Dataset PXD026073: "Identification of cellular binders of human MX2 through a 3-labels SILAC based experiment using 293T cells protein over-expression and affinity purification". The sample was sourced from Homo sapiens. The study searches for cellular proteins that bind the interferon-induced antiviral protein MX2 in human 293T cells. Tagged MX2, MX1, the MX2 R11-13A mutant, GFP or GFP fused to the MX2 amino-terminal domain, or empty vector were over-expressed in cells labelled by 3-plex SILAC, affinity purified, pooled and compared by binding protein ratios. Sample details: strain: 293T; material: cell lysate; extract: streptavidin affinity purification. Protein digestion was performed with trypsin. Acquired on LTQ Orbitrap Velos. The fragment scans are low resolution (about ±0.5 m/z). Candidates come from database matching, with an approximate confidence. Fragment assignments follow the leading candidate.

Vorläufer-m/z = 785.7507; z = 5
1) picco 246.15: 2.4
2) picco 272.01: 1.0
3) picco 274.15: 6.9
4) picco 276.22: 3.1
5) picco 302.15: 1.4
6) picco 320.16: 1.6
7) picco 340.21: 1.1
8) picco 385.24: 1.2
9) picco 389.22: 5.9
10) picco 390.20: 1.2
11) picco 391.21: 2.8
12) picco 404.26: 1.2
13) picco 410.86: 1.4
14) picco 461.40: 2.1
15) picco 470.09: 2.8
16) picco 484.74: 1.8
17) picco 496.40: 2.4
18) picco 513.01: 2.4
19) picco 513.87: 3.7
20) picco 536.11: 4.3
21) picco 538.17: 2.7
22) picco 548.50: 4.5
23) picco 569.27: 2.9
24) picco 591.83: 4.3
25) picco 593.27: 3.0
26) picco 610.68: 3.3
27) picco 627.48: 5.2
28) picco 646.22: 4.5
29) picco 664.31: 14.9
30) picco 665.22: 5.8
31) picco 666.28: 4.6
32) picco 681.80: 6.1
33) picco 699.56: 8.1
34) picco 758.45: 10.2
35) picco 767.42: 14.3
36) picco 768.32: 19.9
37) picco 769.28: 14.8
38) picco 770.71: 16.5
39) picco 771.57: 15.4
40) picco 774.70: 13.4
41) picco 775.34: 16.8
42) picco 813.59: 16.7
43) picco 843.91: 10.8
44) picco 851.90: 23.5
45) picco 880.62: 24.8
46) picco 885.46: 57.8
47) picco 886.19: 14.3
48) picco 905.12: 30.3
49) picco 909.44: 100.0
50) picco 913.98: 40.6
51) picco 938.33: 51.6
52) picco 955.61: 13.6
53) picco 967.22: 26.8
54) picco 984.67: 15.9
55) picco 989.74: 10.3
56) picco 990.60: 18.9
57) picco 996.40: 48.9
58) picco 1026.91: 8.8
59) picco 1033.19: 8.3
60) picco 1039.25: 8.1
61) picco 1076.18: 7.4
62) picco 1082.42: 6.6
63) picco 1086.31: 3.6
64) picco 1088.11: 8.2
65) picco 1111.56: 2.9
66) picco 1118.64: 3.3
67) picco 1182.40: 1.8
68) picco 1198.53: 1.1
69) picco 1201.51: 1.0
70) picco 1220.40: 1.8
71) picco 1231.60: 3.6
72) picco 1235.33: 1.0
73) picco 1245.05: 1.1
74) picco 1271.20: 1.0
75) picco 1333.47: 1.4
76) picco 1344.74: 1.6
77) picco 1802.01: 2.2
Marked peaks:
- 246.15: a2
- 274.15: b2
- 389.22: b3
- 461.40: y4
- 513.87: b9^2
- 536.11: b4
- 593.27: b5
- 646.22: b6-H2O
- 664.31: b6
- 665.22: b6 iso1
- 813.59: y20^3
- 851.90: y21^3
- 885.46: y22^3
- 909.44: y23^3
- 938.33: y24^3
- 967.22: y25^3
- 996.40: y26^3
- 1033.19: y27-H2O^3 or y27-NH3^3
- 1039.25: y27^3
- 1088.11: y28^3
- 1111.56: y29^3
Proposed peptide: SWDFGAFQSSSATDSSMEEIFQHLM[+15.9949]AYHQEASKR
Certainty: 50%
Alternatives: SWDFGAFQSSSATDSSM[+15.9949]EEIFQHLMAYHQEASKR 45%
The doubt is over which residue is modified.
Source protein: Interferon-induced GTP-binding protein Mx1 (MX1, P20591) | Position in protein: 558-591 | Species: Homo sapiens | Precursor neutral mass: 3923.717 Da